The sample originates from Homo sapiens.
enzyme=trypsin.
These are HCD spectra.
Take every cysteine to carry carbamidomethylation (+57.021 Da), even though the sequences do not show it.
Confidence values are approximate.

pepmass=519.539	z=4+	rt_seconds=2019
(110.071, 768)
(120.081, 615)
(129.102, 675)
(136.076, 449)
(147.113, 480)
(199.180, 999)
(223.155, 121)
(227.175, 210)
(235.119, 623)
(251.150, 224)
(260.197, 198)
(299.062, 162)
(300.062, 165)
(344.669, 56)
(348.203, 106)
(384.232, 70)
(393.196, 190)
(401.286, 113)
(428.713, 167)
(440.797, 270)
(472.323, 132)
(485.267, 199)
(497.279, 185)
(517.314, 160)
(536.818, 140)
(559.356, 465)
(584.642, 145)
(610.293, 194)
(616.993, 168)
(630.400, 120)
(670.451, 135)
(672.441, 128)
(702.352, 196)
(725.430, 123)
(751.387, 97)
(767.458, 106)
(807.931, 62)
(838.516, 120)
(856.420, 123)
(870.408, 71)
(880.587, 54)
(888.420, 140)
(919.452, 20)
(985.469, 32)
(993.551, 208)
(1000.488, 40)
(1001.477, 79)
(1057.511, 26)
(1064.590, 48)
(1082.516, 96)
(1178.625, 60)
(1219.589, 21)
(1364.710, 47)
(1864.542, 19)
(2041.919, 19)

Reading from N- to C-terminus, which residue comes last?
K, that is, lysine.

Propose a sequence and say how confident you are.
LLPHLHWNAPEHLAWLK
Certainty: very high, 99%
Runners-up: none

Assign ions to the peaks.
{"199.180": "a2", "110.071": "imm H", "129.102": "y1-H2O", "147.113": "y1", "227.175": "b2", "993.551": "y8", "260.197": "y2", "497.279": "y8++", "616.993": "y15+++", "517.314": "y4", "584.642": "y14+++", "630.400": "y5", "348.203": "internal-LPH", "767.458": "y6", "751.387": "y12++", "384.232": "y6++", "807.931": "y13++", "1178.625": "y10", "1064.590": "y9", "1364.710": "y11"}

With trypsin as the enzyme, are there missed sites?
Missed sites: 0.

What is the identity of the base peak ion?
That peak, m/z 199.180, is a2: the first 2 residues (LL), charge 1+, minus CO.